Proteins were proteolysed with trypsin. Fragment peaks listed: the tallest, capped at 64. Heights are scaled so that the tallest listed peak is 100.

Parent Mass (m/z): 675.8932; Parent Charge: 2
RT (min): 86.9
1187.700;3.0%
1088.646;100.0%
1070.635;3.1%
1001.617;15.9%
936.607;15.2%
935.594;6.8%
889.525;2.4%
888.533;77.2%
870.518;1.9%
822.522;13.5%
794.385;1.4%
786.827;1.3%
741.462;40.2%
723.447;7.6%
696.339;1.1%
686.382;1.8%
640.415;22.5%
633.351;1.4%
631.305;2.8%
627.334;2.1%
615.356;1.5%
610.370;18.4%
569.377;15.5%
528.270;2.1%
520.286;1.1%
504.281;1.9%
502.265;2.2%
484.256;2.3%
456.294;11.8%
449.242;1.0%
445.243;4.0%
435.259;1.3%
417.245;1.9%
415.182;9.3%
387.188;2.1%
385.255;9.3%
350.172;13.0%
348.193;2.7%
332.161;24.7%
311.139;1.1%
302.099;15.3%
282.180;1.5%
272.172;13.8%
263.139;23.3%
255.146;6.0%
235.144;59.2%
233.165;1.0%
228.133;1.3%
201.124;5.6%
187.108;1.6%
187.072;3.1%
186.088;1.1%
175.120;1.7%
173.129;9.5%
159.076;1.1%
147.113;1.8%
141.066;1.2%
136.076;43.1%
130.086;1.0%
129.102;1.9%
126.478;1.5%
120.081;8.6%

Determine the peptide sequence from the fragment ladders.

The precursor at m/z 675.8932, charge 2+, has a neutral mass of 1349.772 Da.

y ladder, starting at 19.018 for water plus a proton, read from the C-terminus:
y1 175.120: +156.102 = R
y2 272.172: +97.052 = P
y3 385.255: +113.083 = L/I
y4 456.294: +71.039 = A
y5 569.377: +113.083 = L/I
y6 640.415: +71.038 = A
y7 741.462: +101.047 = T
y8 888.533: +147.071 = F
y9 1001.617: +113.084 = L/I
y10 1088.646: +87.029 = S
Last y -> MH+ (whole peptide): 262.13 = possibly V + Y (order not shown)

b ladder, starting at 1.007 for a proton, read from the N-terminus:
b2 263.139: +262.132 = possibly V + Y (order not shown)
b3 350.172: +87.033 = S

Reading, N- to C-terminus: [262.132]SLFTALALPR (unresolved stretches are given as masses). I and L are not distinguished.

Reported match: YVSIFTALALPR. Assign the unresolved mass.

262.132 Da is YV, whose residues add up to 262.132.
Total: 1349.771 Da calculated, 1349.772 Da from the precursor.

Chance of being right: 99%
Ions assigned: 1088.646 y10, 888.533 y8, 235.144 a2, 136.076 immonium Y, 741.462 y7, 332.161 b3-H2O, 263.139 b2, 640.415 y6, 1001.617 y9, 569.377 y5, 272.172 y2, 350.172 b3, 456.294 y4, 173.129 int. SI-CO, 385.255 y3, 120.081 immonium F, 723.447 y7-H2O, 255.146 y2-NH3, 201.124 int. SI, 445.243 b4-H2O, 1070.635 y10-H2O, 348.193 int. SIF, 870.518 y8-H2O, 175.120 y1, 187.108 int. VS, 282.180 int. ALP, 449.242 int. SIFT